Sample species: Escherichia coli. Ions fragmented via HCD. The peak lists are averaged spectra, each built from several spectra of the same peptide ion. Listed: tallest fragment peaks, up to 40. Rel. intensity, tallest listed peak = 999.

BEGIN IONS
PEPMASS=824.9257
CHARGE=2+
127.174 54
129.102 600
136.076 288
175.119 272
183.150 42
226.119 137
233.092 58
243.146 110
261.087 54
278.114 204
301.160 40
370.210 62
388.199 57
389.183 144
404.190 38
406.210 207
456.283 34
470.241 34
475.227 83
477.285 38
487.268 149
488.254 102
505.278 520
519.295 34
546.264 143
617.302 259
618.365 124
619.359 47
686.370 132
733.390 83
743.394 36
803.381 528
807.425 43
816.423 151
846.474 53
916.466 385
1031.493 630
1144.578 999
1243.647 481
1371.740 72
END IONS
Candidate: YNKVIDIWAAANDR (0.99)
PTMs: none
Formula: C74H113N21O22
Calculated mass: 1647.8369 Da
Matched intensity: 83%
Cleavages seen: 12 of 13
From protein: DNA-directed RNA polymerase subunit beta' (rpoC, P0A8T7)
Organism: Escherichia coli
Fragment matches: [(136.076, "Imm-Y"), (175.119, "y(1)"), (243.146, "int. NK"), (261.087, "b(2)-NH3"), (278.114, "b(2)"), (388.199, "b(3)-H2O"), (389.183, "b(3)-NH3"), (404.190, "y(3)"), (406.210, "b(3)"), (456.283, "int. KVID"), (475.227, "y(4)"), (477.285, "a(4)"), (487.268, "b(4)-H2O"), (488.254, "b(4)-NH3"), (505.278, "b(4)"), (546.264, "y(5)"), (617.302, "y(6)"), (618.365, "b(5)"), (619.359, "b(5)+i"), (686.370, "y(12)²⁺"), (733.390, "b(6)"), (743.394, "y(13)²⁺"), (803.381, "y(7)"), (846.474, "b(7)"), (916.466, "y(8)"), (1031.493, "y(9)"), (1144.578, "y(10)"), (1243.647, "y(11)"), (1371.740, "y(12)")]